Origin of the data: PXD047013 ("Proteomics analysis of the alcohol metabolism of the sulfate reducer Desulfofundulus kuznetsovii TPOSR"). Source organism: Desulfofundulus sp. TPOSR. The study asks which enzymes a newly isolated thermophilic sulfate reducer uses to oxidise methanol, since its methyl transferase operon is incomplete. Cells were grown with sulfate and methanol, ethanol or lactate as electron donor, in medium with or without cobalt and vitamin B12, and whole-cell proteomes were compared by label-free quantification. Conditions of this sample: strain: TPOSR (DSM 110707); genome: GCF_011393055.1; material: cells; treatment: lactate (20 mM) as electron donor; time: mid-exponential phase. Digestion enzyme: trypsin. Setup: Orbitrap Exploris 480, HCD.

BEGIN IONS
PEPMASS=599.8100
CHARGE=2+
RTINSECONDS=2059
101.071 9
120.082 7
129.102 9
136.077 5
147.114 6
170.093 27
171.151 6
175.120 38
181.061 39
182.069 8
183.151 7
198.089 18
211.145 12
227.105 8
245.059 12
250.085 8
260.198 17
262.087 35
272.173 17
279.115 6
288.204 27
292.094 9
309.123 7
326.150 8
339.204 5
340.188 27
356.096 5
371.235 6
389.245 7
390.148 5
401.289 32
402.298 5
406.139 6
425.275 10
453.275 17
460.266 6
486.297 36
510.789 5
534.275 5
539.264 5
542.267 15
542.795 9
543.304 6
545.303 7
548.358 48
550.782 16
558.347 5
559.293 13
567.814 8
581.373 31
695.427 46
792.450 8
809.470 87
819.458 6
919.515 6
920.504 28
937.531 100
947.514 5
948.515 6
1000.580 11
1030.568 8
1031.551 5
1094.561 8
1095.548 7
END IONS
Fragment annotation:
y1 175.120
y2 288.204
y3 401.289
y4 548.358
y5 695.427
y6 809.470
y7 937.531
b2 262.087
b3 390.148
y6-NH3 792.450
y7-NH3 920.504
y8-NH3²⁺ 534.275
b2-CH4SO 198.089
b2-NH3 245.059
b3-CH4SO 326.150
immonium Q 101.071
immonium F 120.082
Call: NM[Oxidation]QNFFLLR
Est. probability: 99%
Alternative assignments: -
Calculated monoisotopic mass: 1197.5965 Da | Error: +7.5 ppm | Share of listed intensity explained: 51% | Cleavages seen: 7 of 8 | Precursor neutral mass: 1197.605 Da | Stretches of unproven order: N1-M2